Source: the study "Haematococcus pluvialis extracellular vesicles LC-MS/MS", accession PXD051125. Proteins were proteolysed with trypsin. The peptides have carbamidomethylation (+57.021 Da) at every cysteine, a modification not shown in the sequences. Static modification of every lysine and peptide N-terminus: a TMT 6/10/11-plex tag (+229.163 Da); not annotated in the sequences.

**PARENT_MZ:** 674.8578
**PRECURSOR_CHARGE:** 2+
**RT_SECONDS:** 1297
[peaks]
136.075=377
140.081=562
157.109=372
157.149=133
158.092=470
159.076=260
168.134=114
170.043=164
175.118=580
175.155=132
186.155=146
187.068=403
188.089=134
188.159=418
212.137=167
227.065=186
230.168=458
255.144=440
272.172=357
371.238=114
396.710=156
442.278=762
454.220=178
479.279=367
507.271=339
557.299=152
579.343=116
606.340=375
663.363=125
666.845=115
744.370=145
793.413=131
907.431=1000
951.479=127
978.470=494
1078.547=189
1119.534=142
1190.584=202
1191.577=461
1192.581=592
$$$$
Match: GGYVGEDAVPR
How sure: 0.99
Modifications: only the fixed ones
Formula: C56[13C]4H94N15[15N]O19
Monoisotopic mass: 1347.6986 Da
Share of listed intensity explained: 56%
Order not shown by the fragments: G1-Y3
Peak identities: 136.075 (immonium Y) | 157.109 (y1-H2O) | 158.092 (y1-NH3) | 175.118 (y1) | 230.168 (whole tag) | 255.144 (y2-NH3) | 272.172 (y2) | 371.238 (y3) | 442.278 (y4) | 479.279 (a3) | 507.271 (b3) | 557.299 (y5) | 606.340 (b4) | 663.363 (b5) | 907.431 (b7) | 978.470 (b8)